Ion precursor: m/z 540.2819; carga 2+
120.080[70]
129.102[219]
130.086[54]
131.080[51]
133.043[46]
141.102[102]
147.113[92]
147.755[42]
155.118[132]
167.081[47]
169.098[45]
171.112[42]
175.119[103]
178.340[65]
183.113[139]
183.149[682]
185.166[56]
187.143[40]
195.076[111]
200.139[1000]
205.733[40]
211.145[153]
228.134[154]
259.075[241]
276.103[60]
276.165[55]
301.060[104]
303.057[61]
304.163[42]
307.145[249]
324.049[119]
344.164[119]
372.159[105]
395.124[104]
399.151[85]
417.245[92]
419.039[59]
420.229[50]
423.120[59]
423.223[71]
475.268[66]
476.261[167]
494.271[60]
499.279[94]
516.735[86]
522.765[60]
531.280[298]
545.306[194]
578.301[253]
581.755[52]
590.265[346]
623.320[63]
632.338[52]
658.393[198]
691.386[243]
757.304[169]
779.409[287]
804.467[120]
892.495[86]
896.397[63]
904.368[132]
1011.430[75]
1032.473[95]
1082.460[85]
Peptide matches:
#1 QM[Oxidation]ILSALC[Carbamidomethyl]K: 0.99
PTMs: oxidation on M2 and carbamidomethylation on C8
Elemental formula: C45H82N12O14S2
Monoisotopic mass: 1078.5515 Da
Backbone bonds with an ion: 7 of 8
Residues whose order the peaks leave open: S5-A6
Fragment matches:
mz,ion
129.10,y1-H2O
130.09,y1-NH3
133.04,immonium C(cam)
147.11,y1
259.08,b2-NH3
276.10,b2
307.15,y2
372.16,b3-NH3
420.23,y3
476.26,y8^2
531.28,prec-H2O^2
578.30,y5
691.39,y6
804.47,y7

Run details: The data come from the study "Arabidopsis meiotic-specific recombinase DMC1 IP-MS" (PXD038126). Biological source: Arabidopsis thaliana. The study searched for regulators of the meiotic recombinase DMC1 stability in Arabidopsis by anti-FLAG immunoprecipitation-mass spectrometry of DMC1-FLAG transgenic plants, with empty-vector (FLAG) plants used to remove background interactors. Candidate interactors were analysed for GO enrichment and DMC1 ubiquitination sites were mapped. Sample details: treatment: anti-FLAG immunoprecipitation. The peptides come from proteins digested with trypsin. Tandem mass spectra were obtained on Orbitrap Fusion Lumos by means of HCD fragmentation.